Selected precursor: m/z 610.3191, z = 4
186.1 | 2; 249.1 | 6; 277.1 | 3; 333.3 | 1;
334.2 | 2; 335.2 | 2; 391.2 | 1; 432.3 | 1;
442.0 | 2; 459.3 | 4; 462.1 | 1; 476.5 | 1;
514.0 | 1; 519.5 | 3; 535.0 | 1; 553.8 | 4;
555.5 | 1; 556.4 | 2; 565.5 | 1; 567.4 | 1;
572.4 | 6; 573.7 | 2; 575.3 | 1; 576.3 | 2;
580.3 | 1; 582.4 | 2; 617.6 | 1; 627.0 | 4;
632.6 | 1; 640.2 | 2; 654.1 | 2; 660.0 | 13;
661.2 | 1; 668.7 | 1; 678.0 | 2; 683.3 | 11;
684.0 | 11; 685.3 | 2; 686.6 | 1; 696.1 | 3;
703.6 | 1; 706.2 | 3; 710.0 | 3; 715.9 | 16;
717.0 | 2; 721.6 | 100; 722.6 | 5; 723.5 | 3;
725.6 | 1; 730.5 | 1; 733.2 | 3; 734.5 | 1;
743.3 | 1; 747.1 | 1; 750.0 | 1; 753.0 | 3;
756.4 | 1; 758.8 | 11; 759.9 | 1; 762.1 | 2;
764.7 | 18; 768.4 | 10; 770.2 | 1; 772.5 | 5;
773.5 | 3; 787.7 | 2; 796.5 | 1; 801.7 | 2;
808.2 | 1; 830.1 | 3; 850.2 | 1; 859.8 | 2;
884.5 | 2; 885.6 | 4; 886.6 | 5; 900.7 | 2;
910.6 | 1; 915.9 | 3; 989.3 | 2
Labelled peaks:
249.1	a2
277.1	b2
459.3	y4
519.5	y9^2
572.4	y5
627.0	y11^2
660.0	y17^3
683.3	y12^2
715.9	y19-NH3^3 or y19-H2O^3
721.6	y19^3
733.2	y13^2
758.8	y20-H2O^3 or y20-NH3^3
764.7	y20^3
772.5	y7
773.5	y7 iso1
989.3	y17^2
Suggested sequence: FENAFLS(+27.99)HVISQHQSLLGNIR - likely, 80%

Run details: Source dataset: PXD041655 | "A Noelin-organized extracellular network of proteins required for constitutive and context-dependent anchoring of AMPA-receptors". Organisms in this study: Mus musculus and Rattus norvegicus. Recorded for this sample: method: Orbitrap Elite, nanoLC-MS/MS, CID top-10, positive; genotype: wild type; treatment: affinity purification with anti-GluA1-4 antibody mix. Proteolysis was carried out with trypsin. Fragmentation = CID. Fragment tolerance: 0.5 m/z.